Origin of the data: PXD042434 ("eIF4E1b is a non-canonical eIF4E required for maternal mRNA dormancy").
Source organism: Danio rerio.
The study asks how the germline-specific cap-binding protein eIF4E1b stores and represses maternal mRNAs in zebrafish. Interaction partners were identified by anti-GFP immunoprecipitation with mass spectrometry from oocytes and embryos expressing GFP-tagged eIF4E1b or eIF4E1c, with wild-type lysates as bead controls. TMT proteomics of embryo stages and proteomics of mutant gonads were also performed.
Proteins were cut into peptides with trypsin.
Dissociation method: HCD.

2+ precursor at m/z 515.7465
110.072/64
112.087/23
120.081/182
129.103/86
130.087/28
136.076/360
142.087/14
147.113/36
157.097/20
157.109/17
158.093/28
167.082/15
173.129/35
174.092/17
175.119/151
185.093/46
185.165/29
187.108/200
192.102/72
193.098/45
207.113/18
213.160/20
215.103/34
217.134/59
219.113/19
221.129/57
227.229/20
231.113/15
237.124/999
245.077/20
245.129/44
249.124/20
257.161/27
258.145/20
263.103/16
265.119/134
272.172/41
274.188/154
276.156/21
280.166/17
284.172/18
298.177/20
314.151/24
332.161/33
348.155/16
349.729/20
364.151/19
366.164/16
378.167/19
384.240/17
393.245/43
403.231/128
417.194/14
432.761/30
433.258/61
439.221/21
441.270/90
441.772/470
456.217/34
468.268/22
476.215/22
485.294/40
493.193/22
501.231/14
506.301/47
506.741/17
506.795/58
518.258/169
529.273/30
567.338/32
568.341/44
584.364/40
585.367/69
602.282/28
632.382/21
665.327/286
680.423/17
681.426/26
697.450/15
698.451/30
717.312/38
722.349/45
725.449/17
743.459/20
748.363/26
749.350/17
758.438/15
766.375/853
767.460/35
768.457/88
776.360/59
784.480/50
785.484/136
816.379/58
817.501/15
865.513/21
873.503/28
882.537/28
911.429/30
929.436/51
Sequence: TYTFDEVR (prob. 0.99)
PTMs: none
Formula: C46H67N11O16
Calculated mass: 1029.4767 Da
Explained intensity: 56%
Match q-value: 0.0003
Residues the ladder does not order: none
Labelled peaks:
112.087,imm(R-NH3)
120.081,imm(F)
136.076,imm(Y)
157.109,y1-H2O+
158.093,y1-NH3+
175.119,y1+
221.129,internal TF-CO
231.113,internal TF-H2O
237.124,a2+
245.077,internal DE
249.124,internal TF
257.161,y2-NH3+
263.103,internal FD
265.119,b2+
274.188,y2+
348.155,b3-H2O+
364.151,internal TFD
366.164,b3+
403.231,y3+
456.217,y7-H2O++
493.193,internal TFDE
501.231,y4-NH3+
506.741,p-H2O++
518.258,y4+
665.327,y5+
748.363,y6-H2O+
749.350,y6-NH3+
766.375,y6+
911.429,y7-H2O+
929.436,y7+